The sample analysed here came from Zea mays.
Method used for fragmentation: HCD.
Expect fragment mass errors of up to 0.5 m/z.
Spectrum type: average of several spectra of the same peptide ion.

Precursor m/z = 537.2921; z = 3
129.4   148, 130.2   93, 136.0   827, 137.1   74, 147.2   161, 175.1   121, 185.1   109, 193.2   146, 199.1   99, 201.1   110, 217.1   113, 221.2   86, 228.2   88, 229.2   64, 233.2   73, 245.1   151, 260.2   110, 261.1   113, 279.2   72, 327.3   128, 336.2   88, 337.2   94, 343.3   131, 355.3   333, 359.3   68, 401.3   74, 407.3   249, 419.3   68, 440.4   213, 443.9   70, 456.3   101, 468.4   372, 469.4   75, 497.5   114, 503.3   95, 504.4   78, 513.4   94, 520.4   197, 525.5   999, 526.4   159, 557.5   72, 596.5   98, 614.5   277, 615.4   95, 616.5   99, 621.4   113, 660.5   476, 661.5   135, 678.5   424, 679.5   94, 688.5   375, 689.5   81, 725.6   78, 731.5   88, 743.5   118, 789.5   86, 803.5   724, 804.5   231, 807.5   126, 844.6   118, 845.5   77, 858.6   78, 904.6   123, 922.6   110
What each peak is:
m/z 130.2: y1-NH3
m/z 136.0: immonium Y
m/z 147.2: y1
m/z 228.2: a2
m/z 260.2: y2
m/z 327.3: a3
m/z 355.3: b3
m/z 407.3: y3
m/z 440.4: a4
m/z 468.4: b4
m/z 469.4: b4 13C
m/z 497.5: a5
m/z 503.3: y4-NH3
m/z 520.4: y4
m/z 525.5: b5
m/z 526.4: b5 13C
m/z 621.4: y5
m/z 660.5: a6 or y6-H2O
m/z 678.5: y6
m/z 679.5: y6 13C
m/z 688.5: b6
m/z 689.5: b6 13C
m/z 803.5: b7
m/z 804.5: b7 13C
m/z 807.5: y7
m/z 904.6: y8-H2O or a8
m/z 922.6: y8
Peptide: RVVIGYDEGTIM(+15.99)IK (prob. 99%)
Mods: oxidation on M12
Formula: C71H120N18O22S
Theoretical neutral mass: 1608.8545 Da
Residues whose order the peaks leave open: R1-V3